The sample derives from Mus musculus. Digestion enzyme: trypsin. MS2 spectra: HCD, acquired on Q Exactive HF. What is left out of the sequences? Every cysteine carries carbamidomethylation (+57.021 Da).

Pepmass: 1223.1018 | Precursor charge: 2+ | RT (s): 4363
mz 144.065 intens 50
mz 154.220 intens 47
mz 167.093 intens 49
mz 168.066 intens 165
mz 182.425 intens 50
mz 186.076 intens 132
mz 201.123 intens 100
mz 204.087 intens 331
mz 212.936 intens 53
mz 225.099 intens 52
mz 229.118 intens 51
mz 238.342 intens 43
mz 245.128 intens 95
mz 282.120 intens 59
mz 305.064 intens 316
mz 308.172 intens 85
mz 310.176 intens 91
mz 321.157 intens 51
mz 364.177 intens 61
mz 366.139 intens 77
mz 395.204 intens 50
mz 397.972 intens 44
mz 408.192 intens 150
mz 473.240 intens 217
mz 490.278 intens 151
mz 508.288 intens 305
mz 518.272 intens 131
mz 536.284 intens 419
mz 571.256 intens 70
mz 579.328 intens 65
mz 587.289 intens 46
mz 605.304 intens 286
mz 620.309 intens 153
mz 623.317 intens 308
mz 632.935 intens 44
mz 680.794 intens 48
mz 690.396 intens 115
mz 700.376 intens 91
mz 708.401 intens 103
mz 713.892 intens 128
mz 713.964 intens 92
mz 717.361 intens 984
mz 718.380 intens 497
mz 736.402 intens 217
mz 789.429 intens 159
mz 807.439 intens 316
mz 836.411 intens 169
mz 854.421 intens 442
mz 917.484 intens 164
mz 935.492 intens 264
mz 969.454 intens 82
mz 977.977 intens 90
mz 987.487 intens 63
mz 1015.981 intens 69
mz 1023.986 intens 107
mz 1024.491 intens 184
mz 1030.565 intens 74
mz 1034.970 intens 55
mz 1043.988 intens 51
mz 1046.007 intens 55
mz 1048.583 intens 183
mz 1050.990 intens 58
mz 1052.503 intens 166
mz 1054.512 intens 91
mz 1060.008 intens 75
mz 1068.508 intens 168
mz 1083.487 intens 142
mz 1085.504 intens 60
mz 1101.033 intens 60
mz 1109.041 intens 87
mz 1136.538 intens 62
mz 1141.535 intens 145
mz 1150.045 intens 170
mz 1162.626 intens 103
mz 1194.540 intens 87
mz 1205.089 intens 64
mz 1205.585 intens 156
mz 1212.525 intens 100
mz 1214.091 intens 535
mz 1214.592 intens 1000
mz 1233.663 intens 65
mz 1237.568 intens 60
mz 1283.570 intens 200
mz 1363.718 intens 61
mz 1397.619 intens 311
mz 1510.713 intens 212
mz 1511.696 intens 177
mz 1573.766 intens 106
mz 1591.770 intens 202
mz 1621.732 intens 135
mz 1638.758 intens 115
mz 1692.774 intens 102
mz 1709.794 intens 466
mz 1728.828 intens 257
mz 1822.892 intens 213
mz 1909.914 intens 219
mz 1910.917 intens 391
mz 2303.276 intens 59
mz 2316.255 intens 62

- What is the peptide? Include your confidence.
  EVLGHSIAQLNAENDHPFYYK, probability 99%

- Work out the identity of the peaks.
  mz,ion
201.123,a2+
225.099,int. HS
229.118,b2+
245.128,int. PF
282.120,int. GHS
308.172,int. LGH
310.176,y2+
395.204,int. LGHS
408.192,int. PFY
473.240,y3+
508.288,a5+
518.272,b5-H2O+
536.284,b5+
571.256,int. PFYY
605.304,b6-H2O+
620.309,y4+
623.317,b6+
708.401,a7+
717.361,y5+
736.402,b7+
789.429,b8-H2O+
807.439,b8+
854.421,y6+
917.484,b9-H2O+
935.492,b9+
969.454,y7+
977.977,b18-H2O++
1023.986,y17++
1024.491,y17++ iso1
1030.565,b10-H2O+
1043.988,y18-NH3++
1048.583,b10+
1052.503,y18++
1060.008,b19-NH3++
1068.508,b19++
1083.487,y8+
1109.041,y19++
1141.535,b20-NH3++
1150.045,b20++
1162.626,b11+
1212.525,y9+
1214.091,parent-H2O++
1214.592,parent-NH3++
1233.663,b12+
1283.570,y10+
1397.619,y11+
1510.713,y12+
1573.766,b15-H2O+
1591.770,b15+
1621.732,y13-NH3+
1638.758,y13+
1692.774,y14-NH3+
1709.794,y14+
1728.828,b16+
1822.892,y15+
1909.914,y16+
1910.917,y16+ iso1

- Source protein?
  Kininogen-1 (Kng1, O08677), residues 279 to 299.